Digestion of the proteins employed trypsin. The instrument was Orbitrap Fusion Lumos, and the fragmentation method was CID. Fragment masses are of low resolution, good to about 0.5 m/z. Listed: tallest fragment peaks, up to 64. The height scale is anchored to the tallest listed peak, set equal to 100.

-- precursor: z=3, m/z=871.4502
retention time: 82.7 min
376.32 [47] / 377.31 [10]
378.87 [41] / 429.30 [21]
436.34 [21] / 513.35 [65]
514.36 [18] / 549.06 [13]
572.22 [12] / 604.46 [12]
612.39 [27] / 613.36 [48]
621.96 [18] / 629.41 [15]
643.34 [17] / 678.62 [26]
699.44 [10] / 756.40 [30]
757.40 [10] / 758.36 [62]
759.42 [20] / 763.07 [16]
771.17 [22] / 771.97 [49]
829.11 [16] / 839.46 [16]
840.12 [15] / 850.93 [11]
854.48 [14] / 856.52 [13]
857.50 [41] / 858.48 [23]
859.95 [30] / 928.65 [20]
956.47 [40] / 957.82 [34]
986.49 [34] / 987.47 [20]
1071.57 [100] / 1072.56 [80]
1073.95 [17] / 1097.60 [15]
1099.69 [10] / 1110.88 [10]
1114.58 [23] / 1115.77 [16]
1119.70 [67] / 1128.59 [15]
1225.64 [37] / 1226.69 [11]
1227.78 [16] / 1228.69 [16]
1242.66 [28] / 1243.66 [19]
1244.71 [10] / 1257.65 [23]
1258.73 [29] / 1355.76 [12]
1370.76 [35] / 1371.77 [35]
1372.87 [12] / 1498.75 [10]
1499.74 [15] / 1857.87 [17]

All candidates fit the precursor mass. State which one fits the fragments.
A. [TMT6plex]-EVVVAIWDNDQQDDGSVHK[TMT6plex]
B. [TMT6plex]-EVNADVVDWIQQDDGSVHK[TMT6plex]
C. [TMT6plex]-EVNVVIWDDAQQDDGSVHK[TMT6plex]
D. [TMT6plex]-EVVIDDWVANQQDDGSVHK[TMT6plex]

Which one? B, [TMT6plex]-EVNADVVDWIQQDDGSVHK[TMT6plex]. b and y ions matched to peaks: 14 for A, 24 for B, 15 for C and 15 for D.

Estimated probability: 0.99
Explained peaks: y1 376.32, y1 iso1 377.31, y5++ 378.87, b6++ 429.30, y6++ 436.34, y2 513.35, y2 iso1 514.36, b3 572.22, y3 612.39, y9++ 621.96, b9++ 629.41, b4 643.34, y10++ 678.62, y4 699.44, y5 756.40, y5 iso1 757.40, b5 758.36, b5 iso1 759.42, y12++ 829.11, b6-H2O 839.46, y6-NH3 854.48, b6 857.50, b6 iso1 858.48, b7 956.47, b15++ 957.82, y7 986.49, y7 iso1 987.47, b8 1071.57, b8 iso1 1072.56, y8-NH3 1097.60, y8 1114.58, y8 iso1 1115.77, y9-NH3 1225.64, y9-NH3 iso1 1226.69, y9 1242.66, y9 iso1 1243.66, b9 1257.65, y10 1355.76, b10 1370.76, b10 iso1 1371.77, b11 1498.75